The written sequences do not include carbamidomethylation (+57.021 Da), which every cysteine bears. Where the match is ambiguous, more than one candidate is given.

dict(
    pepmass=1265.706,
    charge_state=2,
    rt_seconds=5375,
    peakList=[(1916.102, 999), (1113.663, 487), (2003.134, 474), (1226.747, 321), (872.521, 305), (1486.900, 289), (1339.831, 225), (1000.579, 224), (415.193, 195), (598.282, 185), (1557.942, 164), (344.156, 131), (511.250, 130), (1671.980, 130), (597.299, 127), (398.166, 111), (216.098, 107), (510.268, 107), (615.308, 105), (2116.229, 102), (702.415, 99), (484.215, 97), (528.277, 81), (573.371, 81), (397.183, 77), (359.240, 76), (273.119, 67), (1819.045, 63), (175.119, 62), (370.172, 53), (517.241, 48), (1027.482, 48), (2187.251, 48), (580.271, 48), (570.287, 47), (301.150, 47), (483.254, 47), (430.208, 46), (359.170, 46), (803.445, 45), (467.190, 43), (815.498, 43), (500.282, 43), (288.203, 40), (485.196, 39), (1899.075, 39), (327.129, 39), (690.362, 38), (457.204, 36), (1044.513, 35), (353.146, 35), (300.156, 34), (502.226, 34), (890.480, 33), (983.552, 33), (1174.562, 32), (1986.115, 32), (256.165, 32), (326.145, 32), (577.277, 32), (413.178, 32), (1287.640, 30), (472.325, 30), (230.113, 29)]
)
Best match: NTGAALSPFNAFLILQGIETLALR
Match confidence: almost certain
Modifications: none | Molecular formula: C116H188N30O33 | Explained intensity: 91% | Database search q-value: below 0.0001 | Observed mass: 2529.397 Da
Ion assignments:
175.12	y1
288.20	y2
359.24	y3
472.33	y4
573.37	y5
702.42	y6
815.50	y7
872.52	y8
1000.58	y9
1113.66	y10
1226.75	y11
1339.83	y12
1486.90	y13
1557.94	y14
1671.98	y15
1819.05	y16
1916.10	y17
2003.13	y18
2116.23	y19
2187.25	y20
216.10	b2
273.12	b3
344.16	b4
415.19	b5
528.28	b6
615.31	b7
1044.51	b11
983.55	y9-17
1899.08	y17-17
1986.12	y18-17
326.15	b4-18
327.13	b4-17
397.18	b5-18
398.17	b5-17
510.27	b6-18
511.25	b6-17
597.30	b7-18
598.28	b7-17
1027.48	b11-17
1174.56	b12-17
1287.64	b13-17
500.28	a6
230.11	TGA internal
256.17	AAL internal
300.16	GIE internal
301.15	TGAA internal
359.17	PFN internal
430.21	PFNA internal
577.28	PFNAF internal
690.36	PFNAFL internal

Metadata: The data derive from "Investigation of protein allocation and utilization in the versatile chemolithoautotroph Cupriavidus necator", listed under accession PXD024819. The sample analysed here came from Cupriavidus necator H16. Conditions of this sample: strain: H16 (DSM 428); genome: GCA_000009285.2; material: whole cells; setting: chemostat steady state; medium: minimal medium, ammonium limitation (fructose carbon source); dilution rate: 0.20 per hour. Digestion protease: trypsin. The instrument was Q Exactive HF, and the fragmentation method was HCD.